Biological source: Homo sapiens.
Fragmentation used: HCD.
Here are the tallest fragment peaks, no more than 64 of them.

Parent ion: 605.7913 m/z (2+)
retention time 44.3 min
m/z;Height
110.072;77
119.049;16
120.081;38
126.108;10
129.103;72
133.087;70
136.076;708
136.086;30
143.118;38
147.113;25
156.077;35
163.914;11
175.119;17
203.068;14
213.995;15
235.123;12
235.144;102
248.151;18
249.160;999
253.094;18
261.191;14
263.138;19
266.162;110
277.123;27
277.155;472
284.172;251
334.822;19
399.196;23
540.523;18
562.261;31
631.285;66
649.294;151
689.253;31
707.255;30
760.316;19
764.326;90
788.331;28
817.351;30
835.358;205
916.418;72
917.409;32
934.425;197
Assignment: LYVADSYN(+0.98)HK (secure, 99%)
Chemical formula: C55H79N13O18
Theoretical neutral mass: 1209.5666 Da
Mass error: +1.2 ppm
Explained intensity: 88%
Cleavages seen: 8 of 9
Source protein: NHL repeat-containing protein 2 (NHLRC2, Q8NBF2)
Residues whose order the peaks leave open: L1-Y2
Peak annotations: 110.07 = imm H | 129.10 = y1-H2O | 136.08 = imm Y | 147.11 = y1 | 203.07 = internal-DS | 235.14 = internal-YV-CO | 249.16 = a2 | 253.09 = internal-N(+0.98)H | 263.14 = internal-YV | 266.16 = y2-H2O | 277.16 = b2 | 284.17 = y2 | 399.20 = y3 | 562.26 = y4 | 631.29 = y5-H2O | 649.29 = y5 | 764.33 = y6 | 817.35 = y7-H2O | 835.36 = y7 | 916.42 = y8-H2O | 934.43 = y8